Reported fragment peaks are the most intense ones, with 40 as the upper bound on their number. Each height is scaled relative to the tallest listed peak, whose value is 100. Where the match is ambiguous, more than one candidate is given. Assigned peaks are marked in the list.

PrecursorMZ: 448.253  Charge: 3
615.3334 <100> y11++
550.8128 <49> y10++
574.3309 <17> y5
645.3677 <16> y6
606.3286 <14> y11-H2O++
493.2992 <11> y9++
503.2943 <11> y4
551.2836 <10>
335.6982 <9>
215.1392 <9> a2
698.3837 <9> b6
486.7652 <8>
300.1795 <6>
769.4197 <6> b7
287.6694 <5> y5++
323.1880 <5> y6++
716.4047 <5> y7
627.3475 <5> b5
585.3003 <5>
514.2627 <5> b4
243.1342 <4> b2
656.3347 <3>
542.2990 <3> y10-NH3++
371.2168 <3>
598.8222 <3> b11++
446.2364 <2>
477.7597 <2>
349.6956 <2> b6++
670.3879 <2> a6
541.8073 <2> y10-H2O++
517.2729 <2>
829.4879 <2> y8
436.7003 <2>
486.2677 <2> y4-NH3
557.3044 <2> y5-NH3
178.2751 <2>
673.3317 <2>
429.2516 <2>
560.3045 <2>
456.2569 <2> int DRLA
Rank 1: LEDRLAAAAREK (99%)
Theoretical neutral mass: 1341.7365 Da | Cleavages seen: 9 of 11 | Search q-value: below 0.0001 | Observed mass: 1341.737 Da | Order taken from the database: A9-E11

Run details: Organisms in this study: Homo sapiens and Mus musculus. Sample details: genotype: JMJD5 catalytically dead mutant. The enzyme used for digestion was trypsin. Fragment spectra were generated by HCD and measured on Orbitrap Fusion Lumos.